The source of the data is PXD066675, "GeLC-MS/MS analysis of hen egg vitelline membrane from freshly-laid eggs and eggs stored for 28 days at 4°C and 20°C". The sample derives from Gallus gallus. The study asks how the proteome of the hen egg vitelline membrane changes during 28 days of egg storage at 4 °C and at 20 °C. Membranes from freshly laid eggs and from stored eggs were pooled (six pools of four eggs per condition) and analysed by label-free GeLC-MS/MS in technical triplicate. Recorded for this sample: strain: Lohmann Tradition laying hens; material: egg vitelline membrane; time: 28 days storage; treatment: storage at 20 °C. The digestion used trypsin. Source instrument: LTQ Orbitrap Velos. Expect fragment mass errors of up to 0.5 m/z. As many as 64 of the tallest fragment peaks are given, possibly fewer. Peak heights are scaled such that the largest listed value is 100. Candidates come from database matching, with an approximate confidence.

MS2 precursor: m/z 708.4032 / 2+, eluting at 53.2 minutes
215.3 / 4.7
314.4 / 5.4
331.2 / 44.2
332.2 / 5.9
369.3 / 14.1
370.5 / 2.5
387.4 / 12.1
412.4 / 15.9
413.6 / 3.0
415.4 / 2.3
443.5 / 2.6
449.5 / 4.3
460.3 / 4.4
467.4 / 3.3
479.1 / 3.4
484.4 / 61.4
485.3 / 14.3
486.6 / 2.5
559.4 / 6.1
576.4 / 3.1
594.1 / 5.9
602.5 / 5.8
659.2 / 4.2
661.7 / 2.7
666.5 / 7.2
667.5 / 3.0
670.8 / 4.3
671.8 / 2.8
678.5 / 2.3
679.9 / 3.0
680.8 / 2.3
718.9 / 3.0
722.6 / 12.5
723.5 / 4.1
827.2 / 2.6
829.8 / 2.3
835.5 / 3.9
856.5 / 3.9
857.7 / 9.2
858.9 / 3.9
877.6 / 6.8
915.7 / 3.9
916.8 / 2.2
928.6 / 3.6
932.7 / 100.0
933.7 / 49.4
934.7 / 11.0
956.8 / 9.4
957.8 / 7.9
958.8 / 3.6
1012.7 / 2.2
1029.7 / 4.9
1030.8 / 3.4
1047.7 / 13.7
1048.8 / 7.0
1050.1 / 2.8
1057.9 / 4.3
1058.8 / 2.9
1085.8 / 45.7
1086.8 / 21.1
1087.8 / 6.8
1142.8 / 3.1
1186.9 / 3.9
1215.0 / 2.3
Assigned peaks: 932.7 [y7] | 484.4 [b4] | 933.7 [y7 M+1] | 485.3 [b4 M+1] | 369.3 [b3] | 1047.7 [y8] | 722.6 [y5] | 956.8 [b8] | 857.7 [b7] | 1048.8 [y8 M+1] | 559.4 [y4] | 602.5 [y9^2] | 1029.7 [y8-H2O] | 460.3 [y3] | 723.5 [y5 M+1] | 1186.9 [y9-NH3] | 835.5 [y6] | 915.7 [y7-NH3] | 1030.8 [y8-H2O M+1] | 467.4 [b4-NH3] | 1142.8 [b9] | 370.5 [b3 M+1] | 916.8 [y7-NH3 M+1]
Rank 1: VLRDPIYVE(+57.02)VR (possible, 55%) / none of these (possible, 45%)
Neutral mass: 1414.792 Da